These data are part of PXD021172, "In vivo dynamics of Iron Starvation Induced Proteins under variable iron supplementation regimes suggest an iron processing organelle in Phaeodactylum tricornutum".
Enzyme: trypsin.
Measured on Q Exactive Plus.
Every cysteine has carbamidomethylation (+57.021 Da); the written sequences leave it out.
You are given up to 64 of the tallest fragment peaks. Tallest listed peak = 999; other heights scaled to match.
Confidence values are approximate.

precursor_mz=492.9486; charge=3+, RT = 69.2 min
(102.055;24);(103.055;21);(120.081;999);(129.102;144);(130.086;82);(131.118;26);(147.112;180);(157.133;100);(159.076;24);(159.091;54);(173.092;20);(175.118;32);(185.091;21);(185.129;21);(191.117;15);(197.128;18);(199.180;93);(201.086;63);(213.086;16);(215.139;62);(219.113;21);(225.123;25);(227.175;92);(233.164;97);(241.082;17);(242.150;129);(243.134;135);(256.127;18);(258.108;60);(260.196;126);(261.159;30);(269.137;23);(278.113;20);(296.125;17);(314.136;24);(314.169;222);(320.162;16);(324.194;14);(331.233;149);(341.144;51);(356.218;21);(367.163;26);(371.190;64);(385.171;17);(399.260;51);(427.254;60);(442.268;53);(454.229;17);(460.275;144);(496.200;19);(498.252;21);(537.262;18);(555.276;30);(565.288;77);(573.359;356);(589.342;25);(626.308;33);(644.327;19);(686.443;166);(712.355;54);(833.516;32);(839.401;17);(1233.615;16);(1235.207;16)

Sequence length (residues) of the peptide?
The peptide has 13 residues.

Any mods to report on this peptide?
Negative.

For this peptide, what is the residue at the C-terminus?
Residue: lysine (K).

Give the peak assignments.
147.112,y1+
260.196,y2+
331.233,y3+
460.275,y4+
573.359,y5+
686.443,y6+
833.516,y7+
242.150,b2+
371.190,b3+
644.327,b6+
129.102,y1-H2O+
130.086,y1-NH3+
442.268,y4-H2O+
225.123,b2-NH3+
454.229,b4-H2O+
555.276,b5-H2O+
626.308,b6-H2O+
157.133,internal AL-CO
173.092,internal TA
185.129,internal AL
191.117,internal AF-CO
199.180,internal LL-CO
201.086,internal EA
215.139,internal LE-CO
219.113,internal AF
227.175,internal LL
233.164,internal FL-CO
243.134,internal LE
258.108,internal QE
261.159,internal FL
314.169,internal LEA
320.162,internal TAF
356.218,internal LLE
427.254,internal LLEA
102.055,imm(E)
120.081,imm(F)

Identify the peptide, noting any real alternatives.
1. LQETTAFLLEALK	99%